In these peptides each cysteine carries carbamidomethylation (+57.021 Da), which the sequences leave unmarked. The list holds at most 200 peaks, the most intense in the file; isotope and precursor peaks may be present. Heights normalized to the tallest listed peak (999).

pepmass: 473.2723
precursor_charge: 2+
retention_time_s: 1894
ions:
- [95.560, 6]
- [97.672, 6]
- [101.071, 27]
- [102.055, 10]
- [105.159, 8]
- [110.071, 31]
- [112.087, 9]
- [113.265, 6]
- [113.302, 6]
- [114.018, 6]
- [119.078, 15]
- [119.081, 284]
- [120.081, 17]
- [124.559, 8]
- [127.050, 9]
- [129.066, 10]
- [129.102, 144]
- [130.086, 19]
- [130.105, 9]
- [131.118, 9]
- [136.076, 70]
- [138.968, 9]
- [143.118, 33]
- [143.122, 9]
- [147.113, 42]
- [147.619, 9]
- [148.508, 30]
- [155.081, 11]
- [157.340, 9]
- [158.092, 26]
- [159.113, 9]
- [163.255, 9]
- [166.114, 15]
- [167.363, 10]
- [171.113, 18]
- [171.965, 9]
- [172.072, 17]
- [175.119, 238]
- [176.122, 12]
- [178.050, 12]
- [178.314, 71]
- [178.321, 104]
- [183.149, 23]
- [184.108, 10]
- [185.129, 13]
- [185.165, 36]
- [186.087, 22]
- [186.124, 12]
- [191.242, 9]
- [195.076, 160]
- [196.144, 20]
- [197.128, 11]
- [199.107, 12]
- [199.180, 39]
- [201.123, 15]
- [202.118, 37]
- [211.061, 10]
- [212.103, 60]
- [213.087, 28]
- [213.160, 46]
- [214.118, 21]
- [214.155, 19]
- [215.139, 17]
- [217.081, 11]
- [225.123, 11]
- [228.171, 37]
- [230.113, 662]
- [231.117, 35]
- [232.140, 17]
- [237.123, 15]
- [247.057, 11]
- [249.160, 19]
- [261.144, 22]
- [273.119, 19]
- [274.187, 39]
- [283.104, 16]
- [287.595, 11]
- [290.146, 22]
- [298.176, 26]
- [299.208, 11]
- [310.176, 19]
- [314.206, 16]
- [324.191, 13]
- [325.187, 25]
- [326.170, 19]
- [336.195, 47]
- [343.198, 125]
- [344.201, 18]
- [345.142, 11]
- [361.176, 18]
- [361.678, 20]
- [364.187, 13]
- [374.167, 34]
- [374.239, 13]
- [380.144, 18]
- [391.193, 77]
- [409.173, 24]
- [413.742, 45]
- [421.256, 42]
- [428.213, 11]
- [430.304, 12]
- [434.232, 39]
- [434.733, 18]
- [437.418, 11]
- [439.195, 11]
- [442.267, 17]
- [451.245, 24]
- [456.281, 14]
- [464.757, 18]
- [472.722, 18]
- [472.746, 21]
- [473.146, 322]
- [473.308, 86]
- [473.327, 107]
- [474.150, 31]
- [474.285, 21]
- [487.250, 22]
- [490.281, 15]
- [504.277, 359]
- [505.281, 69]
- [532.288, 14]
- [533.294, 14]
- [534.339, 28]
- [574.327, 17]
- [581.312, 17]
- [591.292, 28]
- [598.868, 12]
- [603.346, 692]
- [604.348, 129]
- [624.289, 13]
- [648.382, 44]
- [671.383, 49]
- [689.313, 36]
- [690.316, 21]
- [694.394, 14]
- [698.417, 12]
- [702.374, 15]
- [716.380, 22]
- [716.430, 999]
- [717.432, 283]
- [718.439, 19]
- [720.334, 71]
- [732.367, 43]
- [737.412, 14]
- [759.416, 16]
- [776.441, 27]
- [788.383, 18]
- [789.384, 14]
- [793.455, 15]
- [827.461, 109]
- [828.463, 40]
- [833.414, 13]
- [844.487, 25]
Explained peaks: 716.430 is y6, 603.346 is y5, 230.113 is b2, 504.277 is y4, 717.432 is y6+i, 175.119 is y1, 604.348 is y5+i, 343.198 is b3, 827.461 is y7-NH3, 391.193 is y3, 505.281 is y4+i, 212.103 is b2-H2O, 213.160 is internal IV, 413.742 is y7-H2O²⁺, 828.463 is y7-NH3+i, 202.118 is a2, 185.165 is internal IV-CO, 231.117 is b2+i, 374.167 is y3-NH3, 213.087 is b2-NH3, 101.071 is imm Q, 158.092 is y1-NH3, 325.187 is b3-H2O, 844.487 is y7, 290.146 is y2, 487.250 is y4-NH3, 718.439 is y6+2i, 273.119 is y2-NH3, 326.170 is b3-NH3, 344.201 is b3+i, 464.757 is prec-NH3²⁺, 215.139 is internal LT, 442.267 is b4, 314.206 is internal VLT, 698.417 is y6-H2O, 176.122 is y1+i, 197.128 is internal LT-H2O, 217.081 is internal TD, 112.087 is imm R-NH3
Putative peptide: TQIVLTDR, probability 99%
PTMs: none | Chemical formula: C40H72N12O14 | Calculated mass: 944.5291 Da | Matched intensity: 57% | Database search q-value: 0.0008

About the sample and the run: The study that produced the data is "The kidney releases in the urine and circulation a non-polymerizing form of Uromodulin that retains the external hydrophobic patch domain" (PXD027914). Digestion protease: trypsin. Fragmented using HCD.